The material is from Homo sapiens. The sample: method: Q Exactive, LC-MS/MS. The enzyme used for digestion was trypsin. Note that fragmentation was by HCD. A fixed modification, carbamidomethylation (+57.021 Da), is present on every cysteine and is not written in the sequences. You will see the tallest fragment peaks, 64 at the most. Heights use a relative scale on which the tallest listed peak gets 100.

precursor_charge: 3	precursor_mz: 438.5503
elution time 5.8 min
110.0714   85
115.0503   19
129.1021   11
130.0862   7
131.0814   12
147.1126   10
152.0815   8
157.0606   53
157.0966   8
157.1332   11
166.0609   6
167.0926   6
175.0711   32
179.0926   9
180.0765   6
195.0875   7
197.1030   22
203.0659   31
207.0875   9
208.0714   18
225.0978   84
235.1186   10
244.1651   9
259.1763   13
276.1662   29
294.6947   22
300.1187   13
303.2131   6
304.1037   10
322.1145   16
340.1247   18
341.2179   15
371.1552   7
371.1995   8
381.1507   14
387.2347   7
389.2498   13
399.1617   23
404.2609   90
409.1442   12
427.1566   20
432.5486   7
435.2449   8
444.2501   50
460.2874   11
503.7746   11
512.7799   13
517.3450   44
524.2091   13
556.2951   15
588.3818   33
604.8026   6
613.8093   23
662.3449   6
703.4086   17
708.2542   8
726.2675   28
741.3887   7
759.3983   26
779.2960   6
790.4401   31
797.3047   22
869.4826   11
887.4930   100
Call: SDSHPSDALTRK (confidence 90%)
Formula: C53H88N18O21
Calculated mass: 1312.6371 Da
Precursor error: -6.1 ppm
Explained intensity: 77%
Bond coverage: 11 of 11
Observed mass: 1312.629 Da
Order not fixed by the main ion series: none
Annotation:
110.0714 → immonium H
129.1021 → y1-18
130.0862 → y1-17
147.1126 → y1
175.0711 → a2
197.1030 → internal SH-28
203.0659 → b2
207.0875 → internal SH-18
225.0978 → internal SH
235.1186 → internal HP
259.1763 → y4^2
294.6947 → y5^2
300.1187 → internal PSD
303.2131 → y2
322.1145 → internal DSH-18
340.1247 → internal DSH
371.1552 → internal PSDA
371.1995 → y10^3
387.2347 → y3-17
399.1617 → a4
404.2609 → y3
409.1442 → b4-18
427.1566 → b4
432.5486 → prec-18^3
435.2449 → y8-18^2
444.2501 → y8^2
503.7746 → y9-18^2
512.7799 → y9^2
517.3450 → y4
524.2091 → b5
556.2951 → y10^2
588.3818 → y5
604.8026 → y11-18^2
613.8093 → y11^2
703.4086 → y6
708.2542 → b7-18
726.2675 → b7
779.2960 → b8-18
790.4401 → y7
797.3047 → b8
869.4826 → y8-18
887.4930 → y8